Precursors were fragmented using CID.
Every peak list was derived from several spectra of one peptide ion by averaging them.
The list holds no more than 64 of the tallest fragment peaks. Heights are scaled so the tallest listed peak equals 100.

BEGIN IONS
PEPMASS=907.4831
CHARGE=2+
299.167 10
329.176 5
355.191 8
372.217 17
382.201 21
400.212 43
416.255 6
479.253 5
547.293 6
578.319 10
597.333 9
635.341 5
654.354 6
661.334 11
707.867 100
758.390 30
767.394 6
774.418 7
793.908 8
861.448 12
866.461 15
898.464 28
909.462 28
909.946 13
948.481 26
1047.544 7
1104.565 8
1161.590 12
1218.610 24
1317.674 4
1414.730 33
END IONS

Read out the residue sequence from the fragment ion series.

Taking the precursor at m/z 907.4831 with its charge of 2+, we get a neutral mass of 1812.952 Da.

y ladder (C-terminus first), start = water + proton (19.018):
y ion 416.255: +397.237 = an unresolved gap
y ion 547.293: +131.038 = M
y ion 661.334: +114.041 = N
y ion 774.418: +113.084 = L/I
y ion 861.448: +87.030 = S
y ion 948.481: +87.033 = S
y ion 1047.544: +99.063 = V
y ion 1104.565: +57.021 = G
y ion 1161.590: +57.025 = G
y ion 1218.610: +57.020 = G
y ion 1317.674: +99.064 = V
y ion 1414.730: +97.056 = P
Between the last y ion and the whole peptide (MH+): 399.23 = an unresolved gap

Start at 1.007 (a proton) and follow the b series from the N-terminus:
b ion 299.167: +298.160 = an unresolved gap
b ion 400.212: +101.045 = T
b ion 767.394: +367.182 = an unresolved gap
b ion 866.461: +99.067 = V

These singly charged ions give only part of the sequence: (298.160 Da)TPVGGGVSSLNM(397.237 Da). Read L as L or I.

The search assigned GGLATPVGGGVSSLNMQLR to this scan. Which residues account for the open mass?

The gap of 298.160 is GGLA, calculated 298.164.
The gap of 397.237 is QLR, calculated 397.244.
The peptide's calculated mass is 1812.952 Da.

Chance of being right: 99%
Matched peaks: 299.17 [b4], 355.19 [int TPVG], 372.22 [a5], 382.20 [b5-H2O], 400.21 [b5], 416.26 [y3], 479.25 [b6-H2O], 547.29 [y4], 578.32 [b7-H2O], 635.34 [b8-H2O], 661.33 [y5], 707.87 [y14(2+)], 758.39 [y15(2+)], 767.39 [b10], 774.42 [y6], 793.91 [y16(2+)], 861.45 [y7], 866.46 [b11], 898.46 [precursor-H2O(2+)], 948.48 [y8], 1047.54 [y9], 1104.57 [y10], 1161.59 [y11], 1218.61 [y12], 1317.67 [y13], 1414.73 [y14]